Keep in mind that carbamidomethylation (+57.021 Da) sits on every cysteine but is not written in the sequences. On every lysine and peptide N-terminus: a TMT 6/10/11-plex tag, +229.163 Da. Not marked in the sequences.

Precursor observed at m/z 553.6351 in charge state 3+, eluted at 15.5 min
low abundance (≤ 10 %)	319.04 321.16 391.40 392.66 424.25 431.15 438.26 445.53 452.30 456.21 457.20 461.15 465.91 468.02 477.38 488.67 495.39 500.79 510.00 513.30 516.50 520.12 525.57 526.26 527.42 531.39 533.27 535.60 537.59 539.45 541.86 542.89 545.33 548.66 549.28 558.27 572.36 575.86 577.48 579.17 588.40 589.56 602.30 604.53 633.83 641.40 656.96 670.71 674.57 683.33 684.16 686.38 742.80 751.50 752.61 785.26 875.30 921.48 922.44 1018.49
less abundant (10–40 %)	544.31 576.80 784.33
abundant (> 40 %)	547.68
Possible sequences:
* GGSLPPHTQVHGSR, probability 99%
Modified residues: only the fixed ones
Elemental formula: C68[13C]4H116N23[15N]O21
Theoretical neutral mass: 1657.8851 Da
Precursor error: -1.0 ppm
Cleavages seen: 7 of 13
From protein: Basement membrane-specific heparan sulfate proteoglycan core protein (HSPG2, P98160)
Location: 2088-2101
Protein's organism: Homo sapiens
Precursor neutral mass: 1657.883 Da
Stretches of unproven order: G1-S3, Q9-V10, H11-R14
Annotated peaks: b3 (431.15); b7++ (438.26); y8-H2O++ or y13-H2O+++ (452.30); y4 (456.21); y4 iso1 (457.20); b8++ (488.67); b4-H2O (526.26); b4 (544.31); b4 iso1 (545.33); precursor-H2O+++ (547.68); y10++ (558.27); b10++ (602.30); y6 (683.33); y6 iso1 (684.16); y7 (784.33); y7 iso1 (785.26); y8 (921.48); y8 iso1 (922.44); y9 (1018.49)

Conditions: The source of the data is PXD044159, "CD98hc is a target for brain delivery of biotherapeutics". The sample was sourced from Homo sapiens. The proteins had been digested by trypsin. Precursors were fragmented using CID; instrument: Orbitrap Fusion. Fragment m/z values are accurate only to about 0.5.